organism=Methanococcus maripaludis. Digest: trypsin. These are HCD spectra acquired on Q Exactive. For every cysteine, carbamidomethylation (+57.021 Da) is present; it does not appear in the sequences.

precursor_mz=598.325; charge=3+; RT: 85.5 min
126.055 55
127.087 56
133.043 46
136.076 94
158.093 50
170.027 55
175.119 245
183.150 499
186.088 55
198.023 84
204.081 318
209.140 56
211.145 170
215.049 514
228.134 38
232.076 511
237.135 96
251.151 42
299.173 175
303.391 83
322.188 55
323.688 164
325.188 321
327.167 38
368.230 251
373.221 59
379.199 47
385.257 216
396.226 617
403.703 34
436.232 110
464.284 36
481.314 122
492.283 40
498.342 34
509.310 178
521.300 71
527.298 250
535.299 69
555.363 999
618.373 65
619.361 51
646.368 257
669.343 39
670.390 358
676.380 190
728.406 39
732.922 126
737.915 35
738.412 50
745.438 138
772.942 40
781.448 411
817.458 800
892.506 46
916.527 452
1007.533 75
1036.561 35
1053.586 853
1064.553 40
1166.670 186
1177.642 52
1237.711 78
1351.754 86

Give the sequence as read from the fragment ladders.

The precursor ion (m/z 598.325, charge 3+) has a neutral mass of 1791.953 Da.

y ions in order from the C-terminus, measured from water plus a proton (19.018):
y1 175.119: +156.101 = R
y3 385.257: +210.138 = a mass that would fit L/I + P
y4 498.342: +113.085 = L/I
y5 555.363: +57.021 = G
y6 670.390: +115.027 = D
y7 817.458: +147.068 = F
y8 916.527: +99.069 = V
y9 1053.586: +137.059 = H
y10 1166.670: +113.084 = L/I
y11 1237.711: +71.041 = A
y12 1351.754: +114.043 = N
Going from the last y ion to the whole peptide (MH+): 441.21 = a gap, not read here

Combined: {441.21}NALHVFDGL{210.138}R. These steps give only the mass of each gap. Leu and Ile weigh the same, so both are written L.

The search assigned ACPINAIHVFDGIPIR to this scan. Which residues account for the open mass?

Gap 441.21 -> AC(cam)PI (441.205)
Gap 210.138 -> PI (210.137)
Peptide mass: 1791.945 Da (calculated).

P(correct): 99%
Peak annotations: 175.119 y1 | 385.257 y3 | 498.342 y4 | 555.363 y5 | 670.390 y6 | 817.458 y7 | 916.527 y8 | 1053.586 y9 | 527.298 y9++ | 1166.670 y10 | 1237.711 y11 | 619.361 y11++ | 1351.754 y12 | 676.380 y12++ | 732.922 y13++ | 781.448 y14++ | 521.300 y14+++ | 232.076 b2 | 158.093 y1-NH3 | 368.230 y3-NH3 | 481.314 y4-NH3 | 1036.561 y9-NH3 | 772.942 y14-NH3++ | 204.081 a2 | 183.150 internal-PI-CO | 186.088 internal-NA | 209.140 internal-HV-CO | 211.145 internal-PI | 228.134 internal-IN | 237.135 internal-HV | 251.151 internal-IH | 299.173 internal-INA | 322.188 internal-AIH | 325.188 internal-PIN | 396.226 internal-PINA | 436.232 internal-NAIH | 509.310 internal-PINAI | 646.368 internal-PINAIH | 133.043 C(cam) immonium